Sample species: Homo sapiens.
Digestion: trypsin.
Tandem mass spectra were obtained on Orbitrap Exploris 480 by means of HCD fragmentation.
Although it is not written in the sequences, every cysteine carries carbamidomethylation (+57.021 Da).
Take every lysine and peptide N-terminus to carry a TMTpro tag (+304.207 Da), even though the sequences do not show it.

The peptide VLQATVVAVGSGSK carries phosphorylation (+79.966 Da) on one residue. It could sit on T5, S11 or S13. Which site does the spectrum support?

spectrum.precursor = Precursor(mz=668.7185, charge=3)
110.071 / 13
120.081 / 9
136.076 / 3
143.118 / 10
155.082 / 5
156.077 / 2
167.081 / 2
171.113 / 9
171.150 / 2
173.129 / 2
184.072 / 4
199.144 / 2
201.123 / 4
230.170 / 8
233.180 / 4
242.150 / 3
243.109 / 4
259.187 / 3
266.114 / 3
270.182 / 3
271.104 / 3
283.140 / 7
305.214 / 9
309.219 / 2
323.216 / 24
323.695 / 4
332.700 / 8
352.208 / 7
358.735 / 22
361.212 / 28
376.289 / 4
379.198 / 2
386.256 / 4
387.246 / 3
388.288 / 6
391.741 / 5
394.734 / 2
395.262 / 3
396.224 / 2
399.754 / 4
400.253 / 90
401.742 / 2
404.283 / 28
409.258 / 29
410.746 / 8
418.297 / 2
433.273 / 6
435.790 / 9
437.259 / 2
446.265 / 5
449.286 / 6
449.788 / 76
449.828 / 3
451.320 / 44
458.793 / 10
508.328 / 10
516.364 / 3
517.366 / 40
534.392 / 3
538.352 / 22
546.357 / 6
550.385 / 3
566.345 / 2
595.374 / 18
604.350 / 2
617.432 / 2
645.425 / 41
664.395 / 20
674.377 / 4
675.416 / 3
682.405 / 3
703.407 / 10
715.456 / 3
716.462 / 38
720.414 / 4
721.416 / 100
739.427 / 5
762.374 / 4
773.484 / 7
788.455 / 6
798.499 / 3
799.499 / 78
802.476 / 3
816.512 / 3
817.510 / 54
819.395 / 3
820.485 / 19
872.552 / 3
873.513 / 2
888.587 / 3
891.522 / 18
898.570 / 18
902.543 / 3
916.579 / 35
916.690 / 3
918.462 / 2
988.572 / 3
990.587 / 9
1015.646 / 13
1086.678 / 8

Answer: S11 (VLQATVVAVGS[+79.9663]GSK). It is S11, and not S13, that fits y2+ at 538.352 and y3+ at 595.374. The modification must be on S11, not on T5, to fit b5+ at 817.510, b6+ at 916.579 and b7+ at 1015.646.

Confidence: almost certain
Explained peaks: 143.118 int. VA-CO | 171.113 int. VA | 171.150 int. VV-CO | 173.129 int. TV-CO | 199.144 int. VV | 201.123 int. TV | 242.150 int. LQ | 270.182 int. VVA | 305.214 whole tag | 332.700 y4-H3PO4++ | 361.212 y5-H3PO4++ | 376.289 a1+ | 404.283 b1+ | 410.746 y6-H3PO4++ | 446.265 y7-H3PO4++ | 451.320 y1+ | 517.366 b2+ | 538.352 y2+ | 595.374 y3+ | 617.432 a3+ | 645.425 b3+ | 664.395 y4-H3PO4+ | 716.462 b4+ | 721.416 y5-H3PO4+ | 762.374 y4+ | 799.499 b5-H2O+ | 817.510 b5+ | 819.395 y5+ | 820.485 y6-H3PO4+ | 888.587 a6+ | 891.522 y7-H3PO4+ | 898.570 b6-H2O+ | 916.579 b6+ | 918.462 y6+ | 990.587 y8-H3PO4+ | 1015.646 b7+ | 1086.678 b8+